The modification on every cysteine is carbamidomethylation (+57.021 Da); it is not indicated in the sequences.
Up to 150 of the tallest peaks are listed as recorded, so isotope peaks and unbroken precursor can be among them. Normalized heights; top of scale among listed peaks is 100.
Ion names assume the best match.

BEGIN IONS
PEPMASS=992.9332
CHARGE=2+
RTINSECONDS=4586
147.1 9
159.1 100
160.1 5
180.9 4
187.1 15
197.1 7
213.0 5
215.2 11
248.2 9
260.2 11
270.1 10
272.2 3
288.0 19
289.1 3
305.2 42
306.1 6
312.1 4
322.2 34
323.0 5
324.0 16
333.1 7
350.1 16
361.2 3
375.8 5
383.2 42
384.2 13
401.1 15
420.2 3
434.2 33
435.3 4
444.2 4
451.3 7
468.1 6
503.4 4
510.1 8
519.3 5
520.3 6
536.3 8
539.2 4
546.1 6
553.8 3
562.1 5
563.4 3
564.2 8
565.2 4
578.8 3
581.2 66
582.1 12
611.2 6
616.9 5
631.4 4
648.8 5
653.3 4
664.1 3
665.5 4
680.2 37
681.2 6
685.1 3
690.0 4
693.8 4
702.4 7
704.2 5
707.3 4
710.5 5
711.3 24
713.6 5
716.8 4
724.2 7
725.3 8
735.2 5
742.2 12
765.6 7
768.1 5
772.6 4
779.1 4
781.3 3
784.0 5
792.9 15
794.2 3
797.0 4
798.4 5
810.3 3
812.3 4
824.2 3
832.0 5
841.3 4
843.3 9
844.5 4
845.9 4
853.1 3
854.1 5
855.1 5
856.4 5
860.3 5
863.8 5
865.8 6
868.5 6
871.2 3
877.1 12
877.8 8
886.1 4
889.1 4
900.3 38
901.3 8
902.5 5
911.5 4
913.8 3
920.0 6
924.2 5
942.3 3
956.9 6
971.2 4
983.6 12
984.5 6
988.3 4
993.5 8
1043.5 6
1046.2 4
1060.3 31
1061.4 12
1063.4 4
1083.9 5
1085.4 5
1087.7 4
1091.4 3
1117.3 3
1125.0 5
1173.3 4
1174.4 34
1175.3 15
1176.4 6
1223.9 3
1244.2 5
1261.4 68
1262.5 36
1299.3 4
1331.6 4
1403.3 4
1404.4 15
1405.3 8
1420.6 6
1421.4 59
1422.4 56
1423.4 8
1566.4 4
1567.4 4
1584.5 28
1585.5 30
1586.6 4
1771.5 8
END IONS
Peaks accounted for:
159.1  immonium W
1261.4  y11
581.2  y5
1421.4  y12
1422.4  y12 13C
305.2  y3
383.2  b3-H2O
900.3  y8
680.2  y6
1262.5  y11 13C
1174.4  y10
434.2  y4
1060.3  y9
1585.5  y13 13C
1584.5  y13
711.3  y12++
288.0  y3-NH3
792.9  y13++
1175.3  y10 13C
1404.4  b11
187.1  a2
401.1  b3
384.2  b3-H2O 13C
983.6  precursor-H2O++
582.1  y5 13C
1061.4  y9 13C
215.2  b2
248.2  y2
843.3  y7
147.1  y1
1405.3  b11 13C
901.3  y8 13C
197.1  b2-H2O
724.2  b5
681.2  y6 13C
546.1  b4-H2O
1085.4  b8
435.3  y4 13C
1566.4  y13-H2O
Proposed sequence: ITWYCSNCGYVFEGTK [almost certain, 99%]
PTMs: only the fixed ones | Elemental formula: C89H125N21O27S2 | Monoisotopic mass: 1983.8495 Da | Matched intensity: 61% | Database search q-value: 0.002 | Protein: Rubredoxin (HMPREF0389_01209, D6GSX2) | Observed mass: 1983.852 Da | Order not fixed by the main ion series: I1-T2

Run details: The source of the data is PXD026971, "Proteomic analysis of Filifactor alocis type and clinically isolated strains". Sample organism: Filifactor alocis. The sample: material: cells; medium: fastidious anaerobe agar; time: 3 days; extract: tryptic digest (PreOmics iST). For digestion, trypsin was used. Fragmentation was carried out by HCD, with Orbitrap Fusion as the instrument. Fragment m/z values are accurate only to about 0.5.